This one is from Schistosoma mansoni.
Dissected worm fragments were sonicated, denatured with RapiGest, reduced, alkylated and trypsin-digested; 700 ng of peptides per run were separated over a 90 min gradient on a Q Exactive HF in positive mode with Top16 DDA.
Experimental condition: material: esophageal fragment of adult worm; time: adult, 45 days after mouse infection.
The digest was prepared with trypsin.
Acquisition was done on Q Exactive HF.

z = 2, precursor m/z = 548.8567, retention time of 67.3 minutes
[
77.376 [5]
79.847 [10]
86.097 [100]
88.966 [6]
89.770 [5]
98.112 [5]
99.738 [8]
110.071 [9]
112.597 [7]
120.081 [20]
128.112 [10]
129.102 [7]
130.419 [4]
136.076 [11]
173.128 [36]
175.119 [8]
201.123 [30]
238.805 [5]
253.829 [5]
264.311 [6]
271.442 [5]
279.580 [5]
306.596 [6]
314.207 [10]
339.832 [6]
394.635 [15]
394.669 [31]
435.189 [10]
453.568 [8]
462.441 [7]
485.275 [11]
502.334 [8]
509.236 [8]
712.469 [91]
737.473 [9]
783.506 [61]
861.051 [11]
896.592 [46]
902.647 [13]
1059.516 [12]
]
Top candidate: SIIAPLLTIR (confidence 99%)
Elemental formula: C51H93N13O13
Precursor error: -2.5 ppm
Intensity explained: 58%
Organism: Schistosoma mansoni
Order not shown by the fragments: S1-I2, P5-L6, L7-I9
Fragment ions:
| m/z | ion |
|---|---|
| 86.10 | Imm-L/I |
| 173.13 | a2 |
| 175.12 | y1 |
| 201.12 | b2 |
| 314.21 | b3 |
| 502.33 | y4 |
| 712.47 | y6 |
| 783.51 | y7 |
| 896.59 | y8 |